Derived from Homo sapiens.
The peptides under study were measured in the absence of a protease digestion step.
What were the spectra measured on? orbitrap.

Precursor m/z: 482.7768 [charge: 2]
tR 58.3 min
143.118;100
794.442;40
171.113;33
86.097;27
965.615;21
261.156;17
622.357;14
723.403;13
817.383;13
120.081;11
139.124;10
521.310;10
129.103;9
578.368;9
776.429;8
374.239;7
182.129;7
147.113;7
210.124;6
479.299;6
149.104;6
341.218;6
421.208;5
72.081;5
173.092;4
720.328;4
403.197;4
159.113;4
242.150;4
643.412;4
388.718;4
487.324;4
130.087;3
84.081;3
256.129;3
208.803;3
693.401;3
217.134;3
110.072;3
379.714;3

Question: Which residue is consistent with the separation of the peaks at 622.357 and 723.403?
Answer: With a residue mass of 101.048, threonine (T) matches the gap of 101.046.

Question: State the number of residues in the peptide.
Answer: It has 9 residues.

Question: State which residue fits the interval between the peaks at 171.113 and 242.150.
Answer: The step is 71.037; alanine (A) has residue mass 71.037 and matches it.

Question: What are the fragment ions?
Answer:
y1 +K 147.11
y2 +N 261.16
y3 +I 374.24
y4 +F 521.31
y5 +T 622.36
y6 +T 723.40
y7 +A 794.44
b2 +GI 171.11
b3 +A 242.15
y1-H2O 129.10
y1-NH3 130.09
y7-H2O 776.43
y7-H2O^2 388.72
a2 143.12
int AT 173.09
int ATTF 421.21
Imm-K-NH3 84.08
Imm-L/I 86.10
Imm-F 120.08

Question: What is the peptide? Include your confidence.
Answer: GIATTFINK
Match probability: 99%

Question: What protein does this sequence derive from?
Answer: Probable ATP-dependent RNA helicase DDX41 (DDX41, Q9UJV9), residues 530 to 538.

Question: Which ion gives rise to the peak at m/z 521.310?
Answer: That peak, m/z 521.310, is y4: the last 4 residues (FINK), charge 1+.

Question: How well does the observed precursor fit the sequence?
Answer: The calculated m/z equals 482.7767; accordingly, the error equals +0.1 ppm.